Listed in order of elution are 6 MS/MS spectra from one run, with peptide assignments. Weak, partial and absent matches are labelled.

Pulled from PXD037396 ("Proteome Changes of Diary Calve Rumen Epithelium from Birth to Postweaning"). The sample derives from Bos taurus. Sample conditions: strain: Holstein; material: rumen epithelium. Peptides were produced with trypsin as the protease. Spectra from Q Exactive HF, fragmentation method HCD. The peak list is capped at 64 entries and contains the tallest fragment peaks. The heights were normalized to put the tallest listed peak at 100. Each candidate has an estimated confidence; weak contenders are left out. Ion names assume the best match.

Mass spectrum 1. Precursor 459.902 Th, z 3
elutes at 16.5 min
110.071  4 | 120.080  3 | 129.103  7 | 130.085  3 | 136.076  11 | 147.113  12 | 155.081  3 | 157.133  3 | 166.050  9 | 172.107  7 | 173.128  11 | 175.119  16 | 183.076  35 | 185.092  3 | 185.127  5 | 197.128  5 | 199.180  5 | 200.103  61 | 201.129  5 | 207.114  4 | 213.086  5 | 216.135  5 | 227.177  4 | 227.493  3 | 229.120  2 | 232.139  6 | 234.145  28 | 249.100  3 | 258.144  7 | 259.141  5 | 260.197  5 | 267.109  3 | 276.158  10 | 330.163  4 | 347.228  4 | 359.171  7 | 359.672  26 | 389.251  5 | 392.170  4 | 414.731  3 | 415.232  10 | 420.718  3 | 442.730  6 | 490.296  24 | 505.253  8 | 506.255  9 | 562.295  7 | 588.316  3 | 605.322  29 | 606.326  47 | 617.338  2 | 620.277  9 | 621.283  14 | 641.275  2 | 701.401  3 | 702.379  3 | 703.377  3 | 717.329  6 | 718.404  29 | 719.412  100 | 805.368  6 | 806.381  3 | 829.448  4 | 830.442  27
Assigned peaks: {"147.113": "y1", "260.197": "y2", "621.283": "y5", "588.316": "y10^2", "129.103": "y1-18", "130.085": "y1-17", "359.171": "y6-17^2", "185.092": "b2-18"}
Plausible peptides:
#1 TTIGRDLMDDLK (prob. 0.25)
#2 YAGVFHVEKN(+0.98)GR (prob. 0.20)
#3 other (prob. 0.55)
The fragments do not clearly separate these candidates.

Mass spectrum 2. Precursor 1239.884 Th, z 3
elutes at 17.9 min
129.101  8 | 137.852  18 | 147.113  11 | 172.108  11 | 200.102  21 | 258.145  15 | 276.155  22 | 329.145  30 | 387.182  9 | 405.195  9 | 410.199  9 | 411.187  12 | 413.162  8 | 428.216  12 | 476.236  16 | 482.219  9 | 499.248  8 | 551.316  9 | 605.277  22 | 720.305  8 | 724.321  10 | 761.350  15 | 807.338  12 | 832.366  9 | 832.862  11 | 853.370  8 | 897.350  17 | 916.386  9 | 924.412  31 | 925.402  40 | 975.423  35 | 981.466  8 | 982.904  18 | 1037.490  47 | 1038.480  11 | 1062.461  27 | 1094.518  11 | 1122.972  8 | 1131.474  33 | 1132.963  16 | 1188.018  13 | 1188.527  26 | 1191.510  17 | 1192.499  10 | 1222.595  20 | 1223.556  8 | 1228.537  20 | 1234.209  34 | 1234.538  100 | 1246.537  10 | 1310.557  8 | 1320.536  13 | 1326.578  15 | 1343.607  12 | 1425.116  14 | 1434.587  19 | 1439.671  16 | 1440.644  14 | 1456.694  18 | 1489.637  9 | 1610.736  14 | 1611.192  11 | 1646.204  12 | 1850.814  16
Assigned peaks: {"147.113": "y1", "276.155": "y2", "405.195": "y3", "476.236": "y4", "605.277": "y5", "720.305": "y6", "807.338": "y7", "975.423": "y9", "1062.461": "y10", "1191.510": "y11", "1320.536": "y12", "1434.587": "y13", "832.366": "y15^2", "925.402": "y17^2", "982.904": "y18^2", "1131.474": "y21^2", "1188.018": "y22^2", "200.102": "b2", "329.145": "b3", "428.216": "b4", "499.248": "b5", "1343.607": "b12", "1456.694": "b13", "129.101": "y1-18", "258.145": "y2-18", "387.182": "y3-18", "916.386": "y17-18^2", "1122.972": "y21-17^2", "410.199": "b4-18", "411.187": "b4-17", "482.219": "b5-17", "724.321": "b7-17", "853.370": "b8-17", "1326.578": "b12-17", "1439.671": "b13-17", "1850.814": "b17-18", "172.108": "a2", "1234.209": "precursor-17^3", "832.862": "y15^2+i", "1188.527": "y22^2+i", "1234.538": "precursor-17^3+i"}
Plausible peptides:
#1 QAEVANQETKEDLPAEN(+0.98)GETKNEESPASDEAEEK (prob. 0.98)
Chemical formula: C150H237N41O69
Protein: Non-histone chromosomal protein HMG-14 (HMGN1, P02316)
Protein positions: 63-96

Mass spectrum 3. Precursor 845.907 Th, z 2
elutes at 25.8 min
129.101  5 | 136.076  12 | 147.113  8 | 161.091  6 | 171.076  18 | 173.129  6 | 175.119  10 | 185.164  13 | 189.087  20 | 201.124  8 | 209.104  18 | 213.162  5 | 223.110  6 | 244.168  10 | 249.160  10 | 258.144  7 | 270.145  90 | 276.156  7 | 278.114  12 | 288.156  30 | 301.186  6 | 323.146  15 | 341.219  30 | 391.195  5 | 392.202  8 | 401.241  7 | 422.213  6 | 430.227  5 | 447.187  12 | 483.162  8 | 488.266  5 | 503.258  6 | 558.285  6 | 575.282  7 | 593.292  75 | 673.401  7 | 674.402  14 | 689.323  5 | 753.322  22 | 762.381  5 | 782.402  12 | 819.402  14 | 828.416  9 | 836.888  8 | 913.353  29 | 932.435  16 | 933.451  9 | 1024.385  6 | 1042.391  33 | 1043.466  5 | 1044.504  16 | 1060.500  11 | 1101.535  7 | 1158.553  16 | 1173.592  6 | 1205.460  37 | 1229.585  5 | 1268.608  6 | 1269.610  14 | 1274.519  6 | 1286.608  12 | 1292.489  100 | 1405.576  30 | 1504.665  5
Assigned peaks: {"147.113": "y1", "244.168": "y2", "301.186": "y3", "430.227": "y4", "558.285": "y6", "762.381": "y8", "819.402": "y9", "1044.504": "y12", "1101.535": "y13", "1158.553": "y14", "1229.585": "y15", "1286.608": "y16", "129.101": "y1-18", "1269.610": "y16-17", "249.160": "a2", "136.076": "Imm-Y"}
Plausible peptides:
#1 LYQGAGGPGAGGFGAQ(+0.98)GPK (prob. 0.90)
Chemical formula: C75H111N21O24

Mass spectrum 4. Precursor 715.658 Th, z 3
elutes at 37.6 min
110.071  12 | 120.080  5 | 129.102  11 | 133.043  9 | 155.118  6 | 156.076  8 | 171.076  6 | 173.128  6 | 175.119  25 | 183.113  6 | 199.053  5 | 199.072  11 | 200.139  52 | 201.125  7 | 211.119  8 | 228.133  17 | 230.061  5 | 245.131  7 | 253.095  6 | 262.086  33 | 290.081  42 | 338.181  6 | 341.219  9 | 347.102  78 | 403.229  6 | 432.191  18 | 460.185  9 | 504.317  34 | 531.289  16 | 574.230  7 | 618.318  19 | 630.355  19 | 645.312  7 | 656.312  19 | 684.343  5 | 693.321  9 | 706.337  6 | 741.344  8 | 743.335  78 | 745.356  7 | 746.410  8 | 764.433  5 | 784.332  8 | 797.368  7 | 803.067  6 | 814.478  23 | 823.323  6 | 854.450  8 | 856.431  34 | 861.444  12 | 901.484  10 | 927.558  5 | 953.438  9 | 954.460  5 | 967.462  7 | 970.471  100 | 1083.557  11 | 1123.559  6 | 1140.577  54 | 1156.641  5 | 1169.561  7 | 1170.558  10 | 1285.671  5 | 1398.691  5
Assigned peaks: {"156.076": "y1", "693.321": "y6", "784.332": "b6", "110.071": "Imm-H"}
Plausible peptides:
#1 NWRDPDQTDGPGLSYLSSH (prob. 0.50)
#2 other (prob. 0.50)

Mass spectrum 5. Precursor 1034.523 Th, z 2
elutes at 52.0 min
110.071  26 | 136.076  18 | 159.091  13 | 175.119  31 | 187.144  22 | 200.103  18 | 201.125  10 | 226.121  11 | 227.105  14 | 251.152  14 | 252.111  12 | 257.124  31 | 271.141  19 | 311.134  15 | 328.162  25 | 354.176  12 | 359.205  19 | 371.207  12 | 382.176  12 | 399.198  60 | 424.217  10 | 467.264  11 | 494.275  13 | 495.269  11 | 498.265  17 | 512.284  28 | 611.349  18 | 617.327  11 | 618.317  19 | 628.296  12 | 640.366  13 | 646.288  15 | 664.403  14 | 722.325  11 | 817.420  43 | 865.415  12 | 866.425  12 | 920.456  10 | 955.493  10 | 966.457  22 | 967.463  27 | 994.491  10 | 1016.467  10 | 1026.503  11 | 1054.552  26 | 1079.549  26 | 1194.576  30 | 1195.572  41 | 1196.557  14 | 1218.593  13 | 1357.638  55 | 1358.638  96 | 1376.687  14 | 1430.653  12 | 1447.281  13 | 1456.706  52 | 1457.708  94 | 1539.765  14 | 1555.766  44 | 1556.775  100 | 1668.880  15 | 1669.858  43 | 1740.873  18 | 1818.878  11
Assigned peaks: {"175.119": "y1", "494.275": "y4", "865.415": "y7", "966.457": "y8", "1079.549": "y9", "1194.576": "y10", "1357.638": "y11", "1456.706": "y12", "1555.766": "y13", "257.124": "b3", "328.162": "b4", "399.198": "b5", "512.284": "b6", "611.349": "b7", "311.134": "b4-17", "382.176": "b5-17", "1556.775": "b15-17", "371.207": "a5", "200.103": "int AQ", "271.141": "int AQA", "136.076": "Imm-Y", "866.425": "y7+i", "967.463": "y8+i", "1195.572": "y10+i", "1358.638": "y11+i", "1457.708": "y12+i"}
Plausible peptides:
#1 GAQAAIVVYDITNQETFAR picked at isotope +1 (prob. 0.45)
#2 other (prob. 0.55)

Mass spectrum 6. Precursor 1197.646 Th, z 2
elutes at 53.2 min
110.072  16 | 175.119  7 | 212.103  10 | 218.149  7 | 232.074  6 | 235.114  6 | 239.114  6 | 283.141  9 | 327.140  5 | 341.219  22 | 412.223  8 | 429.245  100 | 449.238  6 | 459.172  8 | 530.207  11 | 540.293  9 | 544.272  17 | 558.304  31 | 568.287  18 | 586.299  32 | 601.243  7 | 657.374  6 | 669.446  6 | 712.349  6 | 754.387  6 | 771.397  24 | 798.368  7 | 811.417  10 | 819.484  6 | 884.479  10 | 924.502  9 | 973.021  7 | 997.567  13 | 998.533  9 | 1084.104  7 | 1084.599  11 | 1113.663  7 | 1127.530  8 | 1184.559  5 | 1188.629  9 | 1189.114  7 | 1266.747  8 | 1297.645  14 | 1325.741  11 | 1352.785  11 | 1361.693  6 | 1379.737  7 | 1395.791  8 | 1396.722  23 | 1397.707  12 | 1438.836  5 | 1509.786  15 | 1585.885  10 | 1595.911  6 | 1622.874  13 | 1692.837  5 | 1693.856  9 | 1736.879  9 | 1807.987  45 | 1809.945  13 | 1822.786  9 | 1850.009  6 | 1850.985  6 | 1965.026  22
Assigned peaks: {"218.149": "y2", "429.245": "y4", "544.272": "y5", "771.397": "y7", "884.479": "y8", "997.567": "y9", "1266.747": "y12", "1395.791": "y13", "1595.911": "y15", "1807.987": "y17", "973.021": "y18^2", "449.238": "b4", "586.299": "b5", "798.368": "b7", "1127.530": "b10", "1184.559": "b11", "1297.645": "b12", "1396.722": "b13", "1509.786": "b14", "1622.874": "b15", "1850.009": "b17", "1965.026": "b18", "412.223": "y4-17", "568.287": "b5-18", "558.304": "a5", "1188.629": "precursor-17^2", "212.103": "int PN", "239.114": "int TH", "283.141": "int PNA", "341.219": "int LIN", "110.072": "Imm-H"}
Plausible peptides:
#1 YALTHPDTVEGLVLINIDPNAK picked at isotope +1 (prob. 0.99)
Chemical formula: C108H173N27O34
Protein: Protein NDRG2 (NDRG2, Q3ZBA8)
Protein positions: 141-162